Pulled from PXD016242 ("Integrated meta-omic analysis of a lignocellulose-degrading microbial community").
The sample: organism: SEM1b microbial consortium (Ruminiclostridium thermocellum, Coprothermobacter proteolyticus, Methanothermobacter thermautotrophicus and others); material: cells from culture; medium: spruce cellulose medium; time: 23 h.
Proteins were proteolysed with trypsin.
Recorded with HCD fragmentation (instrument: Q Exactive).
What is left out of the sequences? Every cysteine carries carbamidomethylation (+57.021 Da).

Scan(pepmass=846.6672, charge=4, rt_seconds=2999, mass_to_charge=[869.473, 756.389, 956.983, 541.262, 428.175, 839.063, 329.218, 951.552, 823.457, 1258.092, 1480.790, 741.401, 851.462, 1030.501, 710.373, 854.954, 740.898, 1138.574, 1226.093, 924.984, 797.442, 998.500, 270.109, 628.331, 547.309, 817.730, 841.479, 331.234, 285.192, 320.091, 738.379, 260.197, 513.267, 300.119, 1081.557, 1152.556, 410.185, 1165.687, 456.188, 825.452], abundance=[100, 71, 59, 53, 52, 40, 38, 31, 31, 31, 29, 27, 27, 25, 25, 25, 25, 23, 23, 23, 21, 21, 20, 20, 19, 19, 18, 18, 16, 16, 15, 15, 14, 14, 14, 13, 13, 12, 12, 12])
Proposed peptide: KTVPSDQIPDGWM[+15.9949]GM[+15.9949]DIGEETIKLYSEAIK (prob. 0.99)
Molecular formula: C148H235N35O51S2 | Calculated monoisotopic mass: 3382.6313 Da | Explained intensity: 92% | Bonds covered: 18 of 29 | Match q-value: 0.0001 | Organism: Acetivibrio thermocellus | Order taken from the database: K1-V3, P4-D6, P9-D10, G14-M15, G18-E20, T21-I22, S26-E27, I29-K30
Ion assignments: 260.197 (y2) | 270.109 (int(PDG)) | 300.119 (int(PSD)) | 320.091 (int(GM[+15.9949]D)) | 329.218 (b3) | 331.234 (y3) | 428.175 (int(PSDQ)) | 456.188 (int(PDGW)) | 541.262 (int(PSDQI)) | 547.309 (y5) | 628.331 (b6) | 710.373 (y6) | 738.379 (b7-H2O) | 740.898 (y13^2+) | 741.401 (y13^2+ 13C) | 756.389 (b7) | 797.442 (y14^2+) | 823.457 (y7) | 839.063 (y22^3+) | 841.479 (a8) | 851.462 (b8-H2O) | 854.954 (y15^2+) | 869.473 (b8) | 924.984 (y17-CH4SO^2+) | 951.552 (y8) | 956.983 (y17^2+) | 998.500 (y18-CH4SO^2+) | 1030.501 (y18^2+) | 1081.557 (b10) | 1138.574 (b11) | 1165.687 (y10) | 1226.093 (y22-CH4SO^2+) | 1258.092 (y22^2+) | 1480.790 (y13)